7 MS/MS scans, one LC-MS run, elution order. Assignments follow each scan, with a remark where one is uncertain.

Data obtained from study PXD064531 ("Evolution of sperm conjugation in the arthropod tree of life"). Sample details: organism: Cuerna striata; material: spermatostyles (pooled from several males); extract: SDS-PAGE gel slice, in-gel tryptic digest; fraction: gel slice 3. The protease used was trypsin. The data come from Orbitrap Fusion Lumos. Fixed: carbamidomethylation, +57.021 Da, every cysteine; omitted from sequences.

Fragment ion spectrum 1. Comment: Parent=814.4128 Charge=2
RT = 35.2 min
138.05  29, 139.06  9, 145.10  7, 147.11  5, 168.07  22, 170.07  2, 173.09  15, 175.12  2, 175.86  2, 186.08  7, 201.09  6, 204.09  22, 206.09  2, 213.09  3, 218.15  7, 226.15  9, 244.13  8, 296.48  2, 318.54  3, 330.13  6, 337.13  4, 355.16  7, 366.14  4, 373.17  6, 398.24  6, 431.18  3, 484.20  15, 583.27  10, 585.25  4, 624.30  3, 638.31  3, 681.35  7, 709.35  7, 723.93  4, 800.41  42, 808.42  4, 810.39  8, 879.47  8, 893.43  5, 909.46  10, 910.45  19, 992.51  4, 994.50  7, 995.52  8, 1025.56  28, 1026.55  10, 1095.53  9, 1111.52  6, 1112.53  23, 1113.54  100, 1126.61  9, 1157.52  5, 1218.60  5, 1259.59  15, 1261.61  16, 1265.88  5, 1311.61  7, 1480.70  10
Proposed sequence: unidentified
Measured neutral mass: 1626.811 Da

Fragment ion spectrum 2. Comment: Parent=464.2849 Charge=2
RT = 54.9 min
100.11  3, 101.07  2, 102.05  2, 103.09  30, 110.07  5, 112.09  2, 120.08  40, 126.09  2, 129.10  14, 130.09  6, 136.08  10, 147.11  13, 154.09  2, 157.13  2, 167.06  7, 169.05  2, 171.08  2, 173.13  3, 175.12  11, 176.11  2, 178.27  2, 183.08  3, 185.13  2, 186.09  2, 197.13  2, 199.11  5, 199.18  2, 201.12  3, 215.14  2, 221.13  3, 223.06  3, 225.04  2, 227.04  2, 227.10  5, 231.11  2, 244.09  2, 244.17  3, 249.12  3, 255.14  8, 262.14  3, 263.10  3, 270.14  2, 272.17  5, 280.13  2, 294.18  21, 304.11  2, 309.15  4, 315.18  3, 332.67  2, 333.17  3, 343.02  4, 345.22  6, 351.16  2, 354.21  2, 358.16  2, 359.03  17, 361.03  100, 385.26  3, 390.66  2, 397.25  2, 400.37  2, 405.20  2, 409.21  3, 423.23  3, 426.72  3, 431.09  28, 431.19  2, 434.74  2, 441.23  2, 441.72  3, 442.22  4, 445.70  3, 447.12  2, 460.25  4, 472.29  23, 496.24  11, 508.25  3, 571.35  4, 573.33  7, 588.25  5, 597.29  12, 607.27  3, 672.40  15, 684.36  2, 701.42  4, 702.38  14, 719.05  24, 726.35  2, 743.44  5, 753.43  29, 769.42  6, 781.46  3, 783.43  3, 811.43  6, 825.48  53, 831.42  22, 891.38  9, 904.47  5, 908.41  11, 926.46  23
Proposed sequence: none found
Measured neutral mass: 926.555 Da

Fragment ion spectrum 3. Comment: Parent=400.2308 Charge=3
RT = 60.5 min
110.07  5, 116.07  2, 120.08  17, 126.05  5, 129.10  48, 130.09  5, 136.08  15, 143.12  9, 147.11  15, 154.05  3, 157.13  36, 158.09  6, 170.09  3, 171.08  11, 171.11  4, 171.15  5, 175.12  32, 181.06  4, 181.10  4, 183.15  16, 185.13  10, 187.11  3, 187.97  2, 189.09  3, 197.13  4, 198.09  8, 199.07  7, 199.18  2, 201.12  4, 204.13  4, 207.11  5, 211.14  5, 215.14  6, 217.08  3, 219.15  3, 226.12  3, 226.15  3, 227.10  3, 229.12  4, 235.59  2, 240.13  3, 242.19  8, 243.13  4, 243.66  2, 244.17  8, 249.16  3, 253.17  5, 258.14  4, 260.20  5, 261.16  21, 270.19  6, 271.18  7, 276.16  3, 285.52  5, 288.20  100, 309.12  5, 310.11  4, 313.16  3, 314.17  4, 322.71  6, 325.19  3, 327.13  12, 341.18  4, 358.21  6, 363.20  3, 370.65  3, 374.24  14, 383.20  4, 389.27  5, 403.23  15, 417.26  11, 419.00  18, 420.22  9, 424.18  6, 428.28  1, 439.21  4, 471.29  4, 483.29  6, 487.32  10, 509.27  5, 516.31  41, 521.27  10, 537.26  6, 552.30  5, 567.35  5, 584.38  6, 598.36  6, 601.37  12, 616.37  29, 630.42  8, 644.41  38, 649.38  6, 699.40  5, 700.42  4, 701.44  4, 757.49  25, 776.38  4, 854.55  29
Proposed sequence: QSEPLKLDLR
Est. probability: 99%
Other possibilities: none found
PTMs: none | Chemical formula: C52H91N15O17 | Theoretical neutral mass: 1197.6717 Da | Explained intensity: 39% | Protein match: Uncharacterized protein (g.14810, A0A1B6EMM2) | Position in protein: 202-211 | Measured neutral mass: 1197.671 Da | Order taken from the database: Q1-E3
Matched peaks:
175.12 y1
288.20 y2
403.23 y3
516.31 y4
644.41 y5
322.71 y5^2
757.49 y6
854.55 y7
285.52 y7^3
158.09 y1-17
270.19 y2-18
271.18 y2-17
483.29 y8-18^2
198.09 b2-18
199.07 b2-17
327.13 b3-18
424.18 b4-18
537.26 b5-18
567.35 int. PLKLD

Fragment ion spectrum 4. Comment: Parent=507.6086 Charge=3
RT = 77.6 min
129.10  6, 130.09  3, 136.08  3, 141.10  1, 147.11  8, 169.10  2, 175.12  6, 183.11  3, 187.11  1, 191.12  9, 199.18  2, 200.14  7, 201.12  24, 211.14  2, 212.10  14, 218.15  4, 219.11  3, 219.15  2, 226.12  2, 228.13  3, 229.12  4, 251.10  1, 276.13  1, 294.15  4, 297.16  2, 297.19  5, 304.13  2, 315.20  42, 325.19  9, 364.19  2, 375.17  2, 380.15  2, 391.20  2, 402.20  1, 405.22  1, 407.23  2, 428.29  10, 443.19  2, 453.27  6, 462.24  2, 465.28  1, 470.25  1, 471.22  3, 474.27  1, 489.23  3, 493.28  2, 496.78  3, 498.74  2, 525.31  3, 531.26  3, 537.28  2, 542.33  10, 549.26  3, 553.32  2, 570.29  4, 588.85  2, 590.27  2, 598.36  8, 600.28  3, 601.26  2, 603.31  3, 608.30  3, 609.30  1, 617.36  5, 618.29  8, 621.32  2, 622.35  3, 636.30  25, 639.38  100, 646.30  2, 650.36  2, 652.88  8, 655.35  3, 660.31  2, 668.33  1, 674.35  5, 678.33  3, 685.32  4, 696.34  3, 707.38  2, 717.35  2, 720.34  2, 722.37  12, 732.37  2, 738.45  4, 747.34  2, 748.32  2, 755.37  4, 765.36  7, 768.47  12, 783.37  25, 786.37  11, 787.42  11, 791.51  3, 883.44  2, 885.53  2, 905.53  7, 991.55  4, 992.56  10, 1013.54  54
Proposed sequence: DKASSFFVPNLPAK
Est. probability: 99%
Other possibilities: none found
PTMs: none | Chemical formula: C71H109N17O20 | Theoretical neutral mass: 1519.8035 Da | Explained intensity: 53% | Protein match: Amine oxidase domain-containing protein (g.28406, A0A1B6GBZ3) | Position in protein: 342-355 | Measured neutral mass: 1519.804 Da | Order taken from the database: D1-S4
Matched peaks:
147.11 y1
218.15 y2
315.20 y3
428.29 y4
542.33 y5
639.38 y6
738.45 y7
885.53 y8
402.20 b4
489.23 b5
636.30 b6
783.37 b7
130.09 y1-17
200.14 y2-18
201.12 y2-17
297.19 y3-18
525.31 y5-17
226.12 b2-18
297.16 b3-18
471.22 b5-18
618.29 b6-18
765.36 b7-18
608.30 a6
755.37 a7
141.10 int. PA-28
169.10 int. PA
211.14 int. LP
212.10 int. PN
228.13 int. NL
325.19 int. PNL

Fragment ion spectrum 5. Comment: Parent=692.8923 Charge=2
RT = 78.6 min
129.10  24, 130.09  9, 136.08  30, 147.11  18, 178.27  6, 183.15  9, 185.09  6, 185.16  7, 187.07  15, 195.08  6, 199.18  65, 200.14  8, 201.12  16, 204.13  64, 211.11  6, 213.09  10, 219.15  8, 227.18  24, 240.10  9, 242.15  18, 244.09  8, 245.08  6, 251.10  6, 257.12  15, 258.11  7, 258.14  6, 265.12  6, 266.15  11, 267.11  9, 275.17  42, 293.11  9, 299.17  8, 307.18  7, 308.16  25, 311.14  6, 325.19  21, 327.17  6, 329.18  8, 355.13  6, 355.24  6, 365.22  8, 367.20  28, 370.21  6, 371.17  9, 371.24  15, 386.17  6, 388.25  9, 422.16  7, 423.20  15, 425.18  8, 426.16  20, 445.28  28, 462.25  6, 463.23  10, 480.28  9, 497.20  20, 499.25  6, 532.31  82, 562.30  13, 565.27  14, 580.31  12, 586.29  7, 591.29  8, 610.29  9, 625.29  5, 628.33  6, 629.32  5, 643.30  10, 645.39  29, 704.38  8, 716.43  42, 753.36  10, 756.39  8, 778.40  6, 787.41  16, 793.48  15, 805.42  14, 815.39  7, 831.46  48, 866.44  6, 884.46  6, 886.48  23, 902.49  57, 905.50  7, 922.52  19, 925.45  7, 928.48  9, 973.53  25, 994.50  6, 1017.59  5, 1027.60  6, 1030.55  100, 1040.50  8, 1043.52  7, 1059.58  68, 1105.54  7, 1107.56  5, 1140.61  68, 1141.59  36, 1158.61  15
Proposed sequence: LLQGAADAISGIAGK
Est. probability: 99%
Other possibilities: none found
PTMs: none | Chemical formula: C60H105N17O20 | Theoretical neutral mass: 1383.7722 Da | Explained intensity: 54% | Protein match: Uncharacterized protein (g.24500, A0A1B6FV14) | Position in protein: 99-113 | Measured neutral mass: 1383.770 Da | Order taken from the database: none
Matched peaks:
147.11 y1
204.13 y2
275.17 y3
388.25 y4
445.28 y5
532.31 y6
645.39 y7
716.43 y8
831.46 y9
902.49 y10
973.53 y11
1030.55 y12
1158.61 y13
227.18 b2
355.24 b3
129.10 y1-18
130.09 y1-17
258.14 y3-17
1140.61 y13-18
1141.59 y13-17
199.18 a2
187.07 int. AD
201.12 int. IS
242.15 int. LQ
257.12 int. QGA
258.11 int. AAD
299.17 int. LQG
329.18 int. AISG
370.21 int. LQGA
Probably co-isolated: NPIHELTVLYGK, 2+, precursor 692.39. Ions: b3 325.19, y3 367.20, b4 462.25, y4 480.28, b5 591.29, b6 704.38, y7 793.48, b7 805.42, y8 922.52, y9 1059.58

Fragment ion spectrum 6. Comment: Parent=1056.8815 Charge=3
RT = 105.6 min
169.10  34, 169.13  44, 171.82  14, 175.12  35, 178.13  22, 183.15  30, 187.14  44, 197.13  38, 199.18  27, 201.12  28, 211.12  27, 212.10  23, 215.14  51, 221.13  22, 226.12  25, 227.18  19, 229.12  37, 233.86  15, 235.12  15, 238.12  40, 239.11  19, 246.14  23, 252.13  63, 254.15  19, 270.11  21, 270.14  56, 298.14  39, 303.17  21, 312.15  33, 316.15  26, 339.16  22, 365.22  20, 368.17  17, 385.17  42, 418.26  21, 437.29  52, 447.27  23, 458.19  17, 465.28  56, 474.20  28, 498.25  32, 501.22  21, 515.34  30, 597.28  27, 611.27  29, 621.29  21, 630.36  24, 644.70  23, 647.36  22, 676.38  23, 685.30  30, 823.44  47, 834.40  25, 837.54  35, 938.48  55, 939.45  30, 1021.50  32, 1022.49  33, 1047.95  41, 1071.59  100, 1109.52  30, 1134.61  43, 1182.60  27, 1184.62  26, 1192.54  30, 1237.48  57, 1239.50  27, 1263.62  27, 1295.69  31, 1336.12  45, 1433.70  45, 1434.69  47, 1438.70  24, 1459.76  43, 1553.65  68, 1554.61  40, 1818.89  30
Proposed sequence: no confident match
Measured neutral mass: 3167.623 Da

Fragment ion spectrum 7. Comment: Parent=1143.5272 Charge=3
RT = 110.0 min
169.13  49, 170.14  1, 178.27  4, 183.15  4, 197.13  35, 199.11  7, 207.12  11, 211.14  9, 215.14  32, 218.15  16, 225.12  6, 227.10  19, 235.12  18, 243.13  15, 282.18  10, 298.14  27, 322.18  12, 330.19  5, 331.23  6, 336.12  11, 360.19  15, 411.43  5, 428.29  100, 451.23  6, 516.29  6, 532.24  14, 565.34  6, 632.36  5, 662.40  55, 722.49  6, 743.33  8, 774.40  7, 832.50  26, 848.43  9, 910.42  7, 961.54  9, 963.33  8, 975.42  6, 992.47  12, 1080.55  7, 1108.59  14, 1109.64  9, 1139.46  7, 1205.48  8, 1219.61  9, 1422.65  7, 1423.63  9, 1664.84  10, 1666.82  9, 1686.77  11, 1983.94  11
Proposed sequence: unassigned
Measured neutral mass: 3427.560 Da